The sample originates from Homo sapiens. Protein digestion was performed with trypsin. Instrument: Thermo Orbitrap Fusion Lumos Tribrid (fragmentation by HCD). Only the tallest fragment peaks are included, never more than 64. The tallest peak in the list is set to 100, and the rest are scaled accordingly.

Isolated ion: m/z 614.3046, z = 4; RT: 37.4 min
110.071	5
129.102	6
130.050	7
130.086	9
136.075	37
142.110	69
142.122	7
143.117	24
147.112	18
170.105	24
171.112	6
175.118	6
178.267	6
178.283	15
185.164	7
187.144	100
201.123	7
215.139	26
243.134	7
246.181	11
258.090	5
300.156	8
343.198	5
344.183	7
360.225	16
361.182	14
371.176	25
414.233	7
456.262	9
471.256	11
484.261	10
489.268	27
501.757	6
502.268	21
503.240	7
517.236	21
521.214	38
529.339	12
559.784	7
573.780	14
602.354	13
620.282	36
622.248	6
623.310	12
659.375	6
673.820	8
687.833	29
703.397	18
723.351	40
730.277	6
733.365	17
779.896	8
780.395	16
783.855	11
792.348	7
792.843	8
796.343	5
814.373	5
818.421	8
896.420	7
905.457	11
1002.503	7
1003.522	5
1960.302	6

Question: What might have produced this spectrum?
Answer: VNQHLC[Carbamidomethyl]GSHLVEALYLVC[Carbamidomethyl]GER
Estimated confidence: 99%

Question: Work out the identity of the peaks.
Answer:
175.118,y1
361.182,y3
521.214,y4
620.282,y5
733.365,y6
517.236,b9^2
573.780,b10^2
623.310,b11^2
687.833,b12^2
723.351,b13^2
779.896,b14^2
792.348,b7-17
300.156,internal VEA
110.071,imm H
136.075,imm Y

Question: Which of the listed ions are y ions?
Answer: y1, y3, y4, y5 and y6.

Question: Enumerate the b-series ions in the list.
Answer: b9, b10, b11, b12, b13 and b14.

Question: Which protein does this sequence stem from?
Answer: Insulin, isoform 2 (INS-IGF2, F8WCM5), residues 26 to 46 (shared; other genes: 1).

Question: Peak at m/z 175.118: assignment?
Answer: For m/z 175.118, the assignment is y1: the last residue (R), charge 1+.